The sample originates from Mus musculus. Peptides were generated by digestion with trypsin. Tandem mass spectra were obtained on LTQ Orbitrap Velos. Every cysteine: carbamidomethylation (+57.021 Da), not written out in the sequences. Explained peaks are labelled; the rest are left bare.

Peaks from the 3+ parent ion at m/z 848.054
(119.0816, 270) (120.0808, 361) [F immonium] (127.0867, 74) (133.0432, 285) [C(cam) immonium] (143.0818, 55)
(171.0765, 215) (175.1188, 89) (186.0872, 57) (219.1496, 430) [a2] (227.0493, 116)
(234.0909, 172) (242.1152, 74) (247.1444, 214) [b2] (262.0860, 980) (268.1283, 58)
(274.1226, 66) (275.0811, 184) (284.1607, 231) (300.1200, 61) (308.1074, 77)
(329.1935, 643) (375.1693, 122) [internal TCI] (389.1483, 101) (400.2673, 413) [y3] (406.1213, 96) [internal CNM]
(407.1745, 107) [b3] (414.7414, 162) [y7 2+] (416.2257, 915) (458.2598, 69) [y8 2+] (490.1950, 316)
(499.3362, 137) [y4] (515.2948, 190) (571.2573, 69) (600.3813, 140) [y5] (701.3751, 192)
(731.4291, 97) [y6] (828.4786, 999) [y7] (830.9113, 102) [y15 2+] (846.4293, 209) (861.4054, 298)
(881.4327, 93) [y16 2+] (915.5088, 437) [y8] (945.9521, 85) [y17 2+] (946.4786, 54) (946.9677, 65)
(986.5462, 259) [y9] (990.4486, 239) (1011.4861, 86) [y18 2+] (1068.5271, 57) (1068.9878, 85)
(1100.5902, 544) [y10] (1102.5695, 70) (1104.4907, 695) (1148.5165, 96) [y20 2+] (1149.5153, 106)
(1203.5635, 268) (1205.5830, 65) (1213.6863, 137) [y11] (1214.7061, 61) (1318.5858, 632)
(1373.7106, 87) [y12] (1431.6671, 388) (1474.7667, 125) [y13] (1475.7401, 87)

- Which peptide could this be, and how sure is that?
  VFCNMETGETCINASPMTVPRK [very high, 99%]